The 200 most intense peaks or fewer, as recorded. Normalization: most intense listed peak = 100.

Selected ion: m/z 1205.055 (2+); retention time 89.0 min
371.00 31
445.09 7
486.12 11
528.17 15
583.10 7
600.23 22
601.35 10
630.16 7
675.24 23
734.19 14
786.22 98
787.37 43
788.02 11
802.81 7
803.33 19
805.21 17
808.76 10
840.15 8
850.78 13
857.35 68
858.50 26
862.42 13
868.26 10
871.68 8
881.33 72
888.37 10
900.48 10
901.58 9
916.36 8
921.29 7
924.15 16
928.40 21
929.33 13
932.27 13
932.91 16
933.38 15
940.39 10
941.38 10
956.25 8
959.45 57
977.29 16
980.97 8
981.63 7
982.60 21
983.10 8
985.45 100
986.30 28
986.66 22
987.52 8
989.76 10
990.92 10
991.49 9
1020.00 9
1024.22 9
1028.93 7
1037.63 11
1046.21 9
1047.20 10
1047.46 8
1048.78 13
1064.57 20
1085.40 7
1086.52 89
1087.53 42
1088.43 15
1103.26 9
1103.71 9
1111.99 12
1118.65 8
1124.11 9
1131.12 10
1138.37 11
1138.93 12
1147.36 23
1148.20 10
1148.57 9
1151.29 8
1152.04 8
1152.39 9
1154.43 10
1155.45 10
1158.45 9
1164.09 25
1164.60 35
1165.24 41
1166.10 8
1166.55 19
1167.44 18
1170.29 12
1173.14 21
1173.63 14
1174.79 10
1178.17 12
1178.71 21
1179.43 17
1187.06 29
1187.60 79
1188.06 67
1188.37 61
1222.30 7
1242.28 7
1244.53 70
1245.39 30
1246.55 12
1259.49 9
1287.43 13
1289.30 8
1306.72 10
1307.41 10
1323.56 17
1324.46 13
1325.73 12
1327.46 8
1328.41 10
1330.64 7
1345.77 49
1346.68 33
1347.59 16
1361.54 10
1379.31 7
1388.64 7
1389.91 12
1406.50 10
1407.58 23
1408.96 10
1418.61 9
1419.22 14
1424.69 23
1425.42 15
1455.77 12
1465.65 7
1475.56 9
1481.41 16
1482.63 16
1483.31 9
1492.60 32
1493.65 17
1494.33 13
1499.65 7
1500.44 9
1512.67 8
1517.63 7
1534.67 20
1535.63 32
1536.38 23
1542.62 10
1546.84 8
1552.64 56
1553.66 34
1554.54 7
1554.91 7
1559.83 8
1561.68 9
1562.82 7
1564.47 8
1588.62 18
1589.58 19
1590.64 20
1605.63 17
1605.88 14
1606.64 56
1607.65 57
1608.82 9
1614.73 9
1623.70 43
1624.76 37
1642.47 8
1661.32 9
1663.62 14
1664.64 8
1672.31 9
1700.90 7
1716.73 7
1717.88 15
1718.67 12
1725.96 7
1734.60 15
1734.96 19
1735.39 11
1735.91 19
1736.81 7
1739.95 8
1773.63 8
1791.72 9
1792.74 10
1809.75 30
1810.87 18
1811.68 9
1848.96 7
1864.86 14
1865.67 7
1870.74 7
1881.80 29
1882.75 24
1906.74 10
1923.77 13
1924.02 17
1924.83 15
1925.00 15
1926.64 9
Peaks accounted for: 985.45: y(9) | 786.22: y(6) or b(7)-17 | 1086.52: y(10) | 1187.60: y(11) | 1244.53: y(12) | 857.35: y(7) | 1607.65: y(15)+i | 1552.64: b(15) | 1606.64: y(15) | 1345.77: y(13) | 1623.70: b(16) | 1087.53: y(10)+i | 1624.76: b(16)+i | 1553.66: b(15)+i | 1346.68: y(13)+i | 1535.63: b(15)-17 | 1492.60: y(14) | 371.00: y(3) | 1245.39: y(12)+i | 1809.75: b(17) | 1881.80: y(17) | 986.30: y(9)+i | 858.50: y(7)+i | 1882.75: y(17)+i | 1147.36: b(10)-18 | 675.24: b(6) | 1407.58: b(13)-17 | 600.23: y(5) | 928.40: y(8) | 1534.67: b(15)-18 | 803.33: b(7) | 1589.58: y(15)-18+i | 1810.87: b(17)+i | 1588.62: y(15)-18 | 1323.56: b(12) | 1605.63: b(16)-18 | 1493.65: y(14)+i | 528.17: b(5) | 1324.46: b(12)+i | 1923.77: b(18) | 929.33: y(8)+i | 1111.99: y(20)(2+) | 486.12: y(4) | 1906.74: b(18)-17 | 1792.74: b(17)-17 | 941.38: y(17)(2+) | 1148.20: b(10)-18+i | 601.35: y(5)+i | 1475.56: y(14)-17 | 1791.72: b(17)-18 | 1716.73: y(16)-18
Proposed sequence: ADIEVFQNM[Oxidation]TGTTGAAWNDPVR
Estimated confidence: 99%
Chemical formula: C103H157N29O36S
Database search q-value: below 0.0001
Neutral mass: 2408.095 Da
Residues the ladder does not order: A1-D2, I3-V5, P20-R22

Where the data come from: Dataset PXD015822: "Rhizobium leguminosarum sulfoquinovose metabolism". The sample material stems from Rhizobium cf. leguminosarum. Peptides were generated by digestion with trypsin. Mass spectrometer: LTQ Orbitrap Elite. Fragmentation method: CID. Expect fragment mass errors of up to 0.5 m/z.